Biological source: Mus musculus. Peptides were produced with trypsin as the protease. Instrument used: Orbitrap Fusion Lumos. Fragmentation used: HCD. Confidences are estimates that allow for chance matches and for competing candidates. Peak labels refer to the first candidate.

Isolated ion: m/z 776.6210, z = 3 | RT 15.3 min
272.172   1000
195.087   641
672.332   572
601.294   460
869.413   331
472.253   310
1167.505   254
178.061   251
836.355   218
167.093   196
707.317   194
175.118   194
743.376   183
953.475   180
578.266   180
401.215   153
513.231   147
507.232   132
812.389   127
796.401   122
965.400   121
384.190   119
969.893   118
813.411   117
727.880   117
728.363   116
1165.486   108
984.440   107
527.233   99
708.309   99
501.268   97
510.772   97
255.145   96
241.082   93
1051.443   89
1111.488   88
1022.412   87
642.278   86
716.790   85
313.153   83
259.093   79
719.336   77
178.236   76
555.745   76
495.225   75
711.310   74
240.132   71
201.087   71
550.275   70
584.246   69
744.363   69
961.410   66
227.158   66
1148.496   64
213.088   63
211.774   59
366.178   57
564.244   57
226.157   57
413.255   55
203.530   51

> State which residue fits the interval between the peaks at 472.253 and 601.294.
The match is glutamate (E): gap 129.041, residue mass 129.043.

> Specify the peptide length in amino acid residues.
Length: 23 residues.

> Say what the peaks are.
y1 +R = 175.118; y2 +P = 272.172; y3 +E = 401.215; y4 +A = 472.253; y5 +E = 601.294; y6 +A = 672.332; y7 +A = 743.376; b2 +GH = 195.087; b6 = 507.232; b7 +A = 578.266; b8 +E = 707.317; b9 +E = 836.355; b10 +E = 965.400; b11 +G = 1022.412; y2-NH3 = 255.145; y3-NH3 = 384.190; y8-H3PO4 = 812.389; y9-H3PO4 = 869.413; y10-H3PO4 = 984.440; a2 = 167.093; a7 = 550.275; internal-AE = 201.087; internal-EE-H2O = 241.082; internal-EE = 259.093; internal-PSAG = 313.153; internal-PSAGAE = 513.231

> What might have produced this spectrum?
GHPSAGAEEEGGS(ph)DGS(ph)AAEAEPR (very strong)

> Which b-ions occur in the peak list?
b2, b6, b7, b8, b9, b10 and b11.